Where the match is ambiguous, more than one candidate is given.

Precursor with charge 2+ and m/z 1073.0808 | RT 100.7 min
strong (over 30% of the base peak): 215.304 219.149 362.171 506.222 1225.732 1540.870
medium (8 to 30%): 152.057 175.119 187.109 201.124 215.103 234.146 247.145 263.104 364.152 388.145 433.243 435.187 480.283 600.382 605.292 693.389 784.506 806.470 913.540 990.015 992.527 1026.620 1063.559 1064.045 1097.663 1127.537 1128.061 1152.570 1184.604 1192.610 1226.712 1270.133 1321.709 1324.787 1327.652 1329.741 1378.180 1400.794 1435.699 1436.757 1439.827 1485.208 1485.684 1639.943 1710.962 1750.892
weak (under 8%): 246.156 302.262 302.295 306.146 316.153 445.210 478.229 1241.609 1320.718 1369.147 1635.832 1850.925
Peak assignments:
y1: 175.119
y2: 246.156
internal-YAA: 306.146
b3: 364.152
b4: 435.187
a5: 478.229
b5: 506.222
y5: 600.382
b6: 605.292
y7: 784.506
y8: 913.540
y9: 1026.620
y10: 1097.663
y11: 1225.732
y12: 1324.787
y13: 1439.827
y14: 1540.870
y15: 1639.943
y16: 1710.962
Peptide: AEYAAVTDVQALEALQLLAR
Confidence: 99%
Other contenders: none close
Formula: C95H157N25O31
Monoisotopic mass: 2144.1477 Da
Mass error: -0.3 ppm
Intensity explained: 34%
Cleavages seen: 14 of 19
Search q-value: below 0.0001
Species: Ectocarpus siliculosus
Observed mass: 2144.147 Da
Residues the ladder does not order: A1-Y3, A14-L15, Q16-L18
Probably mixed in: VFDVTDGNIEFEVNTVDKEAGEIGGVFVSK (3+, m/z 1072.20): y2 234.146, b2 247.145, b3 362.171, y4 480.283, y7 693.389, y13 1320.718

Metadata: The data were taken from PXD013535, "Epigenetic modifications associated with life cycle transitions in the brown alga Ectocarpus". Species sampled: Ectocarpus siliculosus. The sample: strain: Ec32; material: histones from isolated nuclei; extract: acid-extracted histones, SDS-PAGE gel band, protease digest. The protease here was trypsin. These are HCD spectra acquired on Q Exactive HF-X.